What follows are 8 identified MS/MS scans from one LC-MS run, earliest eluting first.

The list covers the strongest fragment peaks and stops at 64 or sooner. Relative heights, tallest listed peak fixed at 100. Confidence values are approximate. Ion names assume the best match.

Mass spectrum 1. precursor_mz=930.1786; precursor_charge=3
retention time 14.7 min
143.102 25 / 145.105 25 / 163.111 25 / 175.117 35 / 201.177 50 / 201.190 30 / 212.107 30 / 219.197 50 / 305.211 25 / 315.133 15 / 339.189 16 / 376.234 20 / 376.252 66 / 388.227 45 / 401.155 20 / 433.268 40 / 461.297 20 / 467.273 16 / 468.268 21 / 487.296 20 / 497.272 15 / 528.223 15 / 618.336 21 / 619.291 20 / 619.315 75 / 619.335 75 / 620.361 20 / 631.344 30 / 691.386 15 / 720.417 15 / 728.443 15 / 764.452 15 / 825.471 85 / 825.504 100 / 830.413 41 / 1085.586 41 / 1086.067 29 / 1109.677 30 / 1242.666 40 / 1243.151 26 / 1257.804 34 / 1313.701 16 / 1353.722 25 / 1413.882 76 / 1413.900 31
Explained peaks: 175.117 is y1 | 305.211 is intact tag | 376.252 is b1 | 388.227 is y4 | 433.268 is b2 | 487.296 is y5 | 619.335 is b4 | 728.443 is y7 | 825.504 is y8 | 1085.586 is y18 2+ | 1257.804 is y9 | 1413.882 is y11
Leading candidate: [+304.2054]-AGADPNVSDEDGVK[+304.2054]PIQVAAAR 90%
Mods: an iTRAQ 8-plex tag on the N-terminus and an iTRAQ 8-plex tag on K14
Precursor mass error: +5.9 ppm

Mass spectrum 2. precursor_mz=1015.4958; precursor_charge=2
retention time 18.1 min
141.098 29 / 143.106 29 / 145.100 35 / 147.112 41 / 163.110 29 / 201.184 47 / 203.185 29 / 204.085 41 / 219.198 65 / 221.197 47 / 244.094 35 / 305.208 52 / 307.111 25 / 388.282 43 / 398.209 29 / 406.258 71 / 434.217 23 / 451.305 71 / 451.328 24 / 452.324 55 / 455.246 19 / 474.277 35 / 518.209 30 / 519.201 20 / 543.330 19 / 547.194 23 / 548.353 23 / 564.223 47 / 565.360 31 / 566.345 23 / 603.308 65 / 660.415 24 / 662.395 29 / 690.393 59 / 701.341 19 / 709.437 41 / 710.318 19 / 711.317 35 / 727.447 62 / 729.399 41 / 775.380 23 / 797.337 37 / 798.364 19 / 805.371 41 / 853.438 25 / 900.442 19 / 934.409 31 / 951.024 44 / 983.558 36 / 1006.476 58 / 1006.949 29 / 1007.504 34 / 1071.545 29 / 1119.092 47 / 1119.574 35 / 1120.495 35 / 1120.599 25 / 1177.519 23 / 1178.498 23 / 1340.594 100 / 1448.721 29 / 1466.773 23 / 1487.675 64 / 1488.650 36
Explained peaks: 406.258 is b1 | 543.330 is b2 | 603.308 is y5 | 662.395 is a3 | 690.393 is b3 | 805.371 is y7 | 853.438 is b4 | 934.409 is y8 | 1006.476 is precursor-H2O 2+ | 1006.949 is precursor-NH3 2+ | 1120.495 is y9 | 1177.519 is y10 | 1340.594 is y11
Leading candidate: [+304.2054]-THFYGWESDEAVER 99%
Mods: an iTRAQ 8-plex tag on the N-terminus
Precursor mass error: +14.1 ppm

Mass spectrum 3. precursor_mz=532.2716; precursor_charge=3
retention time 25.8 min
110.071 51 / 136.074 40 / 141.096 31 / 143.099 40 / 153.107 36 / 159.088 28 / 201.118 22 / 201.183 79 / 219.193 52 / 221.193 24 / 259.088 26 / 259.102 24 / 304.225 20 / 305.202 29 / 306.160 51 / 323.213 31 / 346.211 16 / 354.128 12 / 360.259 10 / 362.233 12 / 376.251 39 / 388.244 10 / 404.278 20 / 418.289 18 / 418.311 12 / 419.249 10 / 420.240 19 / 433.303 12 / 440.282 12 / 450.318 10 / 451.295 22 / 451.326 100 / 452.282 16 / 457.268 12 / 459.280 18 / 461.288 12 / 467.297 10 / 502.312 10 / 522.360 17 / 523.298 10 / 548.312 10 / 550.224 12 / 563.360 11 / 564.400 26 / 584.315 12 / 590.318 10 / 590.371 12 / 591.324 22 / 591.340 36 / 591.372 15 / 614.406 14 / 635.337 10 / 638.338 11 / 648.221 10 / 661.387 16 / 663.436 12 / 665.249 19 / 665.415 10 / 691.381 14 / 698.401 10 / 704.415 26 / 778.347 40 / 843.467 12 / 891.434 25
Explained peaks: 306.160 is y2 | 376.251 is b1 | 459.280 is b2-H2O | 550.224 is y4 | 591.340 is b3 | 648.221 is y5-NH3 | 665.249 is y5 | 704.415 is b4 | 778.347 is y6 | 891.434 is y7
Leading candidate: [+304.2054]-ATNILLDEDMR 99%
Mods: an iTRAQ 8-plex tag on the N-terminus
Precursor mass error: -25.6 ppm

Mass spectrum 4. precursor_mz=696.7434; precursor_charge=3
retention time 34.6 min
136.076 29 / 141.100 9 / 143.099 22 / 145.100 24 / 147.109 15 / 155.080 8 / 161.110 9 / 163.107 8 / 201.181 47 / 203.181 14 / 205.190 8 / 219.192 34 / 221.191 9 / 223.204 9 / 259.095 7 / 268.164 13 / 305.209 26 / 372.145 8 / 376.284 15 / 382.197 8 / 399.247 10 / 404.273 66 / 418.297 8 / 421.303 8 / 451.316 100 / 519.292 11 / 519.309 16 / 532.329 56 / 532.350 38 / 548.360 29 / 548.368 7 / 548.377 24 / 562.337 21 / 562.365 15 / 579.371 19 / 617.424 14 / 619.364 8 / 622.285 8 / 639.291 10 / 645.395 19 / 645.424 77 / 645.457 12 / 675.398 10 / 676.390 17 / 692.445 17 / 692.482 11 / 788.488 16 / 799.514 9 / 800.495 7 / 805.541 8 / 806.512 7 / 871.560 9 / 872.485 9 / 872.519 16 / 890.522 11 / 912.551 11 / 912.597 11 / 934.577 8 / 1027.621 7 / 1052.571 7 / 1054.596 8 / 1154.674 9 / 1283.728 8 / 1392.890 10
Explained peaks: 268.164 is internal LPG | 305.209 is intact tag | 376.284 is a1 | 404.273 is b1 | 451.316 is y1 | 532.350 is b2 | 562.337 is y2-NH3 | 579.371 is y2 | 617.424 is a3 | 645.395 is y8 2+ | 645.424 is b3 | 692.445 is y3 | 805.541 is y4 | 912.597 is b6 | 934.577 is y5 | 1154.674 is b8 | 1283.728 is b9
Leading candidate: [+304.2054]-VQLPGLNQELLQK[+304.2054] 99%
Mods: an iTRAQ 8-plex tag on the N-terminus and an iTRAQ 8-plex tag on K13
Precursor mass error: -23.0 ppm

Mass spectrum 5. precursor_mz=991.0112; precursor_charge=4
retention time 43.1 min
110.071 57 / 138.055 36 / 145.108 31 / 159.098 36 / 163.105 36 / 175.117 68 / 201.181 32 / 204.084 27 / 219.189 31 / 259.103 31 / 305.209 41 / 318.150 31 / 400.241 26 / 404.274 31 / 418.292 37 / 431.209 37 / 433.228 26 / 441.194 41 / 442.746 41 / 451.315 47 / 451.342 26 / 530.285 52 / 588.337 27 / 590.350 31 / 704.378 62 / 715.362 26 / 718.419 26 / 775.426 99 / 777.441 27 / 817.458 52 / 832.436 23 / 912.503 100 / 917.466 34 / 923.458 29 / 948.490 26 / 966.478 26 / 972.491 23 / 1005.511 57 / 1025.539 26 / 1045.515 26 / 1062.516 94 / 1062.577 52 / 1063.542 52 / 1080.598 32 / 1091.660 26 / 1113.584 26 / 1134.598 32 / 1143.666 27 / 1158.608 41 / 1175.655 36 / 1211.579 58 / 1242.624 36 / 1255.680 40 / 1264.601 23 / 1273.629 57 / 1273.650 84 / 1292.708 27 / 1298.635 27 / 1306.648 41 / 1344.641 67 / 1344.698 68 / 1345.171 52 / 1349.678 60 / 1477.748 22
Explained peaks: 110.071 is imm. H | 175.117 is y1 | 305.209 is intact tag | 418.292 is b1 | 530.285 is b7 2+ | 590.350 is b3 | 704.378 is y6 | 775.426 is b5 | 817.458 is y7 | 948.490 is y8 | 1005.511 is y9 | 1045.515 is y10-NH3 | 1062.516 is y10 | 1158.608 is b8 | 1242.624 is b20 2+ | 1273.650 is b9 | 1306.648 is b21 2+ | 1344.698 is y25 2+ | 1349.678 is y13 | 1477.748 is y14
Leading candidate: [+304.2054]-LGDQGHFVDPLIDRDAPFADQSSIGGMINQSSLR 90%
Mods: an iTRAQ 8-plex tag on the N-terminus
Precursor mass error: +10.5 ppm

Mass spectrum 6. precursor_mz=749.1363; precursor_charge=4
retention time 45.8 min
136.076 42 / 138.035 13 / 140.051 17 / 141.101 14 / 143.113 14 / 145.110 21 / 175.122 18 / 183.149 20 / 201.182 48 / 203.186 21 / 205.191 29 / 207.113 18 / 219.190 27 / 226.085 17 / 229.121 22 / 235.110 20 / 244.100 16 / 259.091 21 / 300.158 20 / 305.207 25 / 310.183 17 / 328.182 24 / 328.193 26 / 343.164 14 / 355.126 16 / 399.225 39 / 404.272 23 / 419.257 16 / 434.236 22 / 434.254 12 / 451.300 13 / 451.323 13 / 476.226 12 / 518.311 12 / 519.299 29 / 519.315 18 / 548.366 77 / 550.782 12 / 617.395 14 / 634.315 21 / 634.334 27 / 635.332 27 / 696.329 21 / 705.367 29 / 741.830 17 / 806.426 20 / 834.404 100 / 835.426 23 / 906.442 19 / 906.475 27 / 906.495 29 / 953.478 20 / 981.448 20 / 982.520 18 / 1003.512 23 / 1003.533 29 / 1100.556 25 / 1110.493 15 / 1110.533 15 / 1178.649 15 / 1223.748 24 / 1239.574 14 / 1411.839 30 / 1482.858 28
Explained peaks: 328.182 is b3 | 399.225 is b4 | 434.236 is y4 | 550.782 is y10 2+ | 696.329 is y6 | 906.475 is y8 | 1003.512 is y9 | 1100.556 is y10
Leading candidate: [+42.0106]-ATIAVQEIRPPTLSATSDPPPIFDGTTR 90%
Mods: acetylation on the N-terminus
Precursor mass error: -11.5 ppm
Probable second peptide in the scan: [+304.2054]-VDDAEFEENEVYAIDIVASTGEGK[+304.2054]PK[+304.2054] [z=5] - 548.366 is y2 | 634.334 is b3 | 705.367 is b4 | 834.404 is b5 | 1223.748 is y6 | 1482.858 is y9

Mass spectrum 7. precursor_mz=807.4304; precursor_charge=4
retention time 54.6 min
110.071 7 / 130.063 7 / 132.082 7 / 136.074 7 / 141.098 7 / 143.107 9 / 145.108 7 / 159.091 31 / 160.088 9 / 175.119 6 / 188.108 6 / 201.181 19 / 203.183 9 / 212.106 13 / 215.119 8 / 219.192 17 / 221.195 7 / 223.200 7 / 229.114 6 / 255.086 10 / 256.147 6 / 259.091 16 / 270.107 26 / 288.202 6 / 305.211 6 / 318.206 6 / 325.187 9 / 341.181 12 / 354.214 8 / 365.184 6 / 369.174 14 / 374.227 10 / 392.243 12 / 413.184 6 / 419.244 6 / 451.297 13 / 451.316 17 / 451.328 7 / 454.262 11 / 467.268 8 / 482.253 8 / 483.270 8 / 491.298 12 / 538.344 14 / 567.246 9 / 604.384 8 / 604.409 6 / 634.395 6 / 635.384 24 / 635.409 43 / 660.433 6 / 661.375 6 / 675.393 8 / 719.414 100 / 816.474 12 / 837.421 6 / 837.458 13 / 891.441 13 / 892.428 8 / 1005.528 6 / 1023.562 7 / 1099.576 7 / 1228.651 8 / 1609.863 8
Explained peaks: 159.091 is imm. W | 270.107 is internal PGD | 305.211 is intact tag | 318.206 is y3 2+ | 325.187 is internal PNL | 369.174 is internal PGDV | 392.243 is b1 | 451.316 is y1 | 538.344 is y2 | 635.409 is y3 | 719.414 is b4 | 816.474 is b5 | 837.458 is y5 | 1005.528 is y6-H2O | 1023.562 is y6 | 1228.651 is b8 | 1609.863 is b12
Leading candidate: [+304.2054]-SVLDPPWEGPNLIPGDVLWSDPSK[+304.2054] 90%
Mods: an iTRAQ 8-plex tag on the N-terminus and an iTRAQ 8-plex tag on K24
Precursor mass error: -7.6 ppm

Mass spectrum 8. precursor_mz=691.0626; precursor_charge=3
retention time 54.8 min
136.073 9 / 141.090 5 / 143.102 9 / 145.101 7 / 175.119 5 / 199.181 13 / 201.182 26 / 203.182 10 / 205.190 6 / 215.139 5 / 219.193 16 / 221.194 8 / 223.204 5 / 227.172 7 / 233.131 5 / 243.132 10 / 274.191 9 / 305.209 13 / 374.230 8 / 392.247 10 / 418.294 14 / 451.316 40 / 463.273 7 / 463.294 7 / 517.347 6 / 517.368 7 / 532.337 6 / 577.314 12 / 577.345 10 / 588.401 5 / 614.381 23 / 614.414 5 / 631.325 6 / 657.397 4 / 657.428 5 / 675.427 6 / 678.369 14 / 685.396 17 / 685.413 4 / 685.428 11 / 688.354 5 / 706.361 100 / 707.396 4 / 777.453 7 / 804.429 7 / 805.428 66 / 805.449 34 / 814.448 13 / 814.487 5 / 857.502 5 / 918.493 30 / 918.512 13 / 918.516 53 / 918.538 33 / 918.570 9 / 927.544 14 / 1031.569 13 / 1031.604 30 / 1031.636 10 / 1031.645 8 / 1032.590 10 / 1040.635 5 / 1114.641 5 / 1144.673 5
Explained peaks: 136.073 is imm. Y | 215.139 is internal IE-CO | 227.172 is internal LL | 243.132 is internal IE | 305.209 is intact tag | 392.247 is b1 | 451.316 is y1 | 463.273 is b2 | 577.314 is b3 | 577.345 is y7 2+ | 614.381 is y2 | 678.369 is a4 | 685.396 is precursor-NH3 3+ | 685.413 is y3 | 688.354 is b4-H2O | 706.361 is b4 | 805.428 is b5 | 814.448 is y4 | 918.516 is b6 | 927.544 is y5 | 1031.604 is b7 | 1040.635 is y6 | 1144.673 is b8
Leading candidate: [+304.2054]-SANEVLLIIEAYK[+304.2054] 99%
Mods: an iTRAQ 8-plex tag on the N-terminus and an iTRAQ 8-plex tag on K13
Precursor mass error: -25.4 ppm

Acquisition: Species sampled: Arachis hypogaea. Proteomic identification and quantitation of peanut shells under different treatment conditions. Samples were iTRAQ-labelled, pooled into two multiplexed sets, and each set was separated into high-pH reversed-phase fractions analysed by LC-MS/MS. Conditions of this sample: run type: fraction series; material: shell; extract: high-pH reversed-phase peptide fraction; itraq channels: mixed treatment conditions. The digest was prepared with trypsin. Acquisition instrument: TripleTOF 5600.